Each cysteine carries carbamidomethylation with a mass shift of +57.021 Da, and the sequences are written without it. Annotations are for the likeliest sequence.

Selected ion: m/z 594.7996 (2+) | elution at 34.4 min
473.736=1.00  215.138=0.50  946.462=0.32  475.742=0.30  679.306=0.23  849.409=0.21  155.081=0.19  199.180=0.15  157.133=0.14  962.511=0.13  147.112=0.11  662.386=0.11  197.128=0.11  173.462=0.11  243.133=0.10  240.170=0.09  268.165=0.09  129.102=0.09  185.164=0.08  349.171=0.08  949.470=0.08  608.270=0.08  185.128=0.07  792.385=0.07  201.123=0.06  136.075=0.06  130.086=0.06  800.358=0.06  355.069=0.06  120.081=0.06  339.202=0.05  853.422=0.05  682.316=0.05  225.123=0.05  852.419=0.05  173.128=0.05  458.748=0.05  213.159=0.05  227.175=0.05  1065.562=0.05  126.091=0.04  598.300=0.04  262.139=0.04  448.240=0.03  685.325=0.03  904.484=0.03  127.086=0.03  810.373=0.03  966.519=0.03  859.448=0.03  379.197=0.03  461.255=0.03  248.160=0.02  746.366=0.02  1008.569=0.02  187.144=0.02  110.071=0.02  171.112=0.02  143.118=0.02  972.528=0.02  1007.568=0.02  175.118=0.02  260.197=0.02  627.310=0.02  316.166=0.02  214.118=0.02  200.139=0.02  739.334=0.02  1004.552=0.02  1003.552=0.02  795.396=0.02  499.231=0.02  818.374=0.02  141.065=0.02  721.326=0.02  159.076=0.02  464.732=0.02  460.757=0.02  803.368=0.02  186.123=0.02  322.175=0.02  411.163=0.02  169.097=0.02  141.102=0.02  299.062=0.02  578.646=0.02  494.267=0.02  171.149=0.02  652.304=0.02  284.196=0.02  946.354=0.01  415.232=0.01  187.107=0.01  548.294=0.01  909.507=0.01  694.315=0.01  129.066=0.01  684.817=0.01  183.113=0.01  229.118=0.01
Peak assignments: 147.112 y1 +K; 262.139 y2 +D; 349.171 y3 +S; 448.240 y4 +V; 608.270 y5 +C; 679.306 y6 +A; 792.385 y7 +I; 849.409 y8 +G; 946.462 y9 +P; 473.736 y9(2+); 243.133 b2 +EL; 129.102 y1-18; 130.086 y1-17; 464.732 y9-18(2+); 225.123 b2-18; 322.175 b3-18; 379.197 b4-18; 215.138 a2; 127.086 int(PG-28); 143.118 int(GI-28); 155.081 int(PG); 157.133 int(IA-28); 169.097 int(VS-18); 171.112 int(GI); 185.128 int(IA); 187.107 int(VS); 268.165 int(LPG); 339.202 int(PGIA); 499.231 int(PGIAC); 598.300 int(PGIACV)
Matches:
1) ELPGIACVSDK	0.99
Elemental formula: C50H85N13O18S | Precursor mass error: -0.8 ppm | Cleavages seen: 9 of 10 | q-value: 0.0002 | Measured neutral mass: 1187.585 Da

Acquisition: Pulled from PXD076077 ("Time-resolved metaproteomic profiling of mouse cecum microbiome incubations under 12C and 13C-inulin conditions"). The digest was prepared with trypsin. The peptide ions were fragmented by HCD; the mass spectrometer was Orbitrap Fusion.